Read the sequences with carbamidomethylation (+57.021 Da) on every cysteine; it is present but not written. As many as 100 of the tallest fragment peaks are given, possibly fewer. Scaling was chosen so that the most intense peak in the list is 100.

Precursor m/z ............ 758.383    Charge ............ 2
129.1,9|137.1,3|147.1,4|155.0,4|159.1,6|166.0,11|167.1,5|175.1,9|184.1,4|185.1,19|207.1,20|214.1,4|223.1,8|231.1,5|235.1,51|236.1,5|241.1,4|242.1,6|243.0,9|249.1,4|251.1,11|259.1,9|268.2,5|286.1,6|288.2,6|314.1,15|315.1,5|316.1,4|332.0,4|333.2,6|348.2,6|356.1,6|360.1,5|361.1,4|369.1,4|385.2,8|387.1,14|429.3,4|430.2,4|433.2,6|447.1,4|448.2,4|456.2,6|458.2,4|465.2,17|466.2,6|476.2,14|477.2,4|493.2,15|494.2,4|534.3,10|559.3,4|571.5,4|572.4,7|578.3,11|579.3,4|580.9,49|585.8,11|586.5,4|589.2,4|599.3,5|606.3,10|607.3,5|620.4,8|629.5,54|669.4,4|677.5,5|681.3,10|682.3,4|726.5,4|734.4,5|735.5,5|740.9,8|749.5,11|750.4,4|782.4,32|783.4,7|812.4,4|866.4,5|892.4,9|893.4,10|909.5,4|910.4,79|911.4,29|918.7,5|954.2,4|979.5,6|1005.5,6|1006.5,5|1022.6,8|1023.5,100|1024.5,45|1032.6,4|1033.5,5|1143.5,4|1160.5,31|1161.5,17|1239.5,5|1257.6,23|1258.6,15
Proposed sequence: GSNPHLQTFTFTR(+10), very high, 99%
Elemental formula: C61[13C]6H100N16[15N]4O20
Theoretical neutral mass: 1514.7505 Da
Share of listed intensity explained: 64%
Source protein: Extended synaptotagmin-1 (ESYT1, Q9BSJ8)
Residues: 171-183
Stretches of unproven order: G1-N3
Fragment matches: {"185.1": "y1", "286.1": "y2", "433.2": "y3", "534.3": "y4", "681.3": "y5", "782.4": "y6", "910.4": "y7", "1023.5": "y8", "1160.5": "y9", "580.9": "y9^2", "1257.6": "y10", "629.5": "y10^2", "259.1": "b3", "356.1": "b4", "493.2": "b5", "606.3": "b6", "734.4": "b7", "268.2": "y2-H2O", "892.4": "y7-H2O", "893.4": "y7-NH3", "1005.5": "y8-H2O", "1143.5": "y9-NH3", "1239.5": "y10-H2O", "241.1": "b3-H2O", "242.1": "b3-NH3", "476.2": "b5-NH3", "589.2": "b6-NH3", "231.1": "a3", "465.2": "a5", "578.3": "a6", "749.5": "precursor-H2O^2", "477.2": "b5-NH3+i", "494.2": "b5+i", "607.3": "b6+i", "682.3": "y5+i", "783.4": "y6+i", "911.4": "y7+i", "1024.5": "y8+i", "1161.5": "y9+i", "1258.6": "y10+i"}

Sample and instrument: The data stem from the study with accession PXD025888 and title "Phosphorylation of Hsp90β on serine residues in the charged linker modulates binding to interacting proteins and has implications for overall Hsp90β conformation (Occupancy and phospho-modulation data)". The sample comes from Homo sapiens. The instrument was Orbitrap Fusion. Fragment masses are of low resolution, good to about 0.5 m/z.